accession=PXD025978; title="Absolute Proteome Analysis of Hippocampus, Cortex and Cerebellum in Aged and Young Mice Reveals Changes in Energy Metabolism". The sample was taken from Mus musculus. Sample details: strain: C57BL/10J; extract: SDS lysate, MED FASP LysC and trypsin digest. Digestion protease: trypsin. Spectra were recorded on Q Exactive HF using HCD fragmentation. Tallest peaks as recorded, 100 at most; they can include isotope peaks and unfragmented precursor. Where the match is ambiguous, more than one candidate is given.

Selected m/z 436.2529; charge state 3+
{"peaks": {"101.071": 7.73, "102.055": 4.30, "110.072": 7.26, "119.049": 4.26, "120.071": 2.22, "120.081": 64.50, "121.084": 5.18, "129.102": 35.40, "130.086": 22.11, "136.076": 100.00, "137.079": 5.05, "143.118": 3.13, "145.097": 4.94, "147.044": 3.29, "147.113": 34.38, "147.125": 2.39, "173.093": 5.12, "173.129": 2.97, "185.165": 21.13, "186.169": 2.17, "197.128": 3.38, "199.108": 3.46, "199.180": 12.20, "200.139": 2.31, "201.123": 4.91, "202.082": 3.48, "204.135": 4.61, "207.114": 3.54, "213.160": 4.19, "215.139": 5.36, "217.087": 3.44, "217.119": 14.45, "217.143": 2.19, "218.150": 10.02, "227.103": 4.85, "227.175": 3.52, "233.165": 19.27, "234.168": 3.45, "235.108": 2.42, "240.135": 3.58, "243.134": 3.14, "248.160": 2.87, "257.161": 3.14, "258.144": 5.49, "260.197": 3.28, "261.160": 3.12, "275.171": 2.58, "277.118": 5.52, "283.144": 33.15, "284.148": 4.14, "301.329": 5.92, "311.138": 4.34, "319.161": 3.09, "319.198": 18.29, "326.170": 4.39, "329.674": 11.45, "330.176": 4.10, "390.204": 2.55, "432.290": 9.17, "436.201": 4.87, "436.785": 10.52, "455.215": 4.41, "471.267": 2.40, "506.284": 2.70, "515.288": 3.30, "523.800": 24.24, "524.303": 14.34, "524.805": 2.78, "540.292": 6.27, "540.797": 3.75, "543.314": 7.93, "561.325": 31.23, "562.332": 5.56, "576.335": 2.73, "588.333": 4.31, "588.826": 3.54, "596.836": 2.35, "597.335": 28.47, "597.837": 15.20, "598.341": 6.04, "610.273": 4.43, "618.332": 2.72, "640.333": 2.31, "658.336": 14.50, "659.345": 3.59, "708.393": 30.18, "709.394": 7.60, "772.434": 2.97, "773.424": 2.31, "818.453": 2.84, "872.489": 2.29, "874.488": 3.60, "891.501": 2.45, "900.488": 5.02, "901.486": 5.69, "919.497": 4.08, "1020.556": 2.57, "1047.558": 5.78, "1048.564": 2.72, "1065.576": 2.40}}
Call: IFSNIRISTQK
Estimated confidence: very high, 99%
Runners-up: none in contention
Calculated monoisotopic mass: 1305.7405 Da | Precursor mass error: -2.8 ppm | Bonds covered: 5 of 10 | Protein's organism: Mus musculus | Observed mass: 1305.737 Da | Order not fixed by the main ion series: S3-R6, I7-T9
Explained peaks:
y1 147.113
y2 275.171
y5 576.335
y9++ 523.800
y10++ 597.335
b2 261.160
y1-H2O 129.102
y1-NH3 130.086
y2-H2O 257.161
y2-NH3 258.144
y9-NH3++ 515.288
y10-H2O++ 588.333
y10-NH3++ 588.826
a2 233.165
internal-SNIR 471.267
imm. Q 101.071
imm. F 120.081
imm. F isotope 121.084
a2 isotope 234.168
y9++ isotope 524.303
y9++ 2nd isotope 524.805
y10++ isotope 597.837
y10++ 2nd isotope 598.341